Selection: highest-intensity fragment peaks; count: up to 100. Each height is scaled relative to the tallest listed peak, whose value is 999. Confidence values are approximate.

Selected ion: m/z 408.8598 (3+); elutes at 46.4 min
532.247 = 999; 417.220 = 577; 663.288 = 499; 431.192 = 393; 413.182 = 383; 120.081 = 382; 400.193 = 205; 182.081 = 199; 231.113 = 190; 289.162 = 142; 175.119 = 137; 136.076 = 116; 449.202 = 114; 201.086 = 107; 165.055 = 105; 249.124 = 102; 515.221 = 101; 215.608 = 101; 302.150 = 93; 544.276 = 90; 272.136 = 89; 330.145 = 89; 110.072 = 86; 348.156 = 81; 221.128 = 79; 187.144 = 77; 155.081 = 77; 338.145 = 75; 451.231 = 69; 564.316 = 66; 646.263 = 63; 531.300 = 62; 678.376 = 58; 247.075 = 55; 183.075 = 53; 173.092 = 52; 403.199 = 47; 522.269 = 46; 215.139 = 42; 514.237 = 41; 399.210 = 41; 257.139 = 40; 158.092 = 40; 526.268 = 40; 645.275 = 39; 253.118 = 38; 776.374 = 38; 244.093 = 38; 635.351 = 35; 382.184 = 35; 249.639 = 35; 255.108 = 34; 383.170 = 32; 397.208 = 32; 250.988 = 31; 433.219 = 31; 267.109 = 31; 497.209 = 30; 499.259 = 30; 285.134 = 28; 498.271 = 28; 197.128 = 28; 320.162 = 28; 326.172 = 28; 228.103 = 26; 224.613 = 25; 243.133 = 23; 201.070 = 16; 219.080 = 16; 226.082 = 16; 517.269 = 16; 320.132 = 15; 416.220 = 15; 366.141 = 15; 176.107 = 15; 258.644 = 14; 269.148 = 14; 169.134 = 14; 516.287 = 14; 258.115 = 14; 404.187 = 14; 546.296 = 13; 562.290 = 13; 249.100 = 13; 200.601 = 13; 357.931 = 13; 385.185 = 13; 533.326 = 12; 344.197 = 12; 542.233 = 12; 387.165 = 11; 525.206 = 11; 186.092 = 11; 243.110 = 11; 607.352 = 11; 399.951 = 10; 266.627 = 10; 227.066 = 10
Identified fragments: y(1) +R 175.119 | y(2) +N 289.162 | y(3) +Q 417.220 | y(4) +D 532.247 | y(4)(2+) 266.627 | y(5) +M 663.288 | y(6) +I 776.374 | b(2) +EA 201.086 | b(3) +F 348.156 | b(4) +T 449.202 | b(5) +I 562.290 | y(1)-NH3 158.092 | y(2)-NH3 272.136 | y(3)-H2O 399.210 | y(3)-NH3 400.193 | y(3)-NH3(2+) 200.601 | y(4)-H2O 514.237 | y(4)-NH3 515.221 | y(4)-NH3(2+) 258.115 | y(5)-H2O 645.275 | y(5)-NH3 646.263 | b(2)-H2O 183.075 | b(3)-H2O 330.145 | b(4)-H2O 431.192 | b(5)-H2O 544.276 | a(2) 173.092 | a(3) 320.162 | internal-TI-CO 187.144 | internal-TI-H2O 197.128 | internal-TI 215.139 | internal-MD-CO 219.080 | internal-FT-CO 221.128 | internal-FT-H2O 231.113 | internal-QN 243.110 | internal-DQ 244.093 | internal-MD 247.075 | internal-FT 249.124 | imm. F 120.081
ID: EAFTIMDQNR
Posterior probability: 70%
Also possible: EAFTLMDQNR, 25%

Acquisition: The sample was prepared from Homo sapiens. Proteins were proteolysed with trypsin. Which fragmentation method? HCD.